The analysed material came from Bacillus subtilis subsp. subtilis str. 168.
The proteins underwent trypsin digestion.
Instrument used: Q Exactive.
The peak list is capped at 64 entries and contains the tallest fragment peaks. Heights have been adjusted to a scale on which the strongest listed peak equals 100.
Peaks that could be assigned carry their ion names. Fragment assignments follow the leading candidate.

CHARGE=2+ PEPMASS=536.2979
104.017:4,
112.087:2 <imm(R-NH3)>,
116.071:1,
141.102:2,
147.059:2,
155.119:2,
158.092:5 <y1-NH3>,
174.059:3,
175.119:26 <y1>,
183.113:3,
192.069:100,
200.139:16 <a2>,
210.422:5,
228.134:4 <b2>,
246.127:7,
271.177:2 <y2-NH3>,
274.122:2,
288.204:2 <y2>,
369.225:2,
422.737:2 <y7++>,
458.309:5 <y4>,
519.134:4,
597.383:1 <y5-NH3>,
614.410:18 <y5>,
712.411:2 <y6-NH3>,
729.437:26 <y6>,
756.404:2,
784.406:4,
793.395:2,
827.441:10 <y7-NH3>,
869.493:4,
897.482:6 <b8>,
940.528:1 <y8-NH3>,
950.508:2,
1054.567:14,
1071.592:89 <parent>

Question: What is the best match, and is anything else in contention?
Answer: {"NLDDRGIIR": "99%"}

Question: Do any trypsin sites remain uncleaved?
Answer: The count is 1, after R5.

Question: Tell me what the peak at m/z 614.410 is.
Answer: At m/z 614.410 the ion is y5, which denotes the last 5 residues (RGIIR), charge 1+.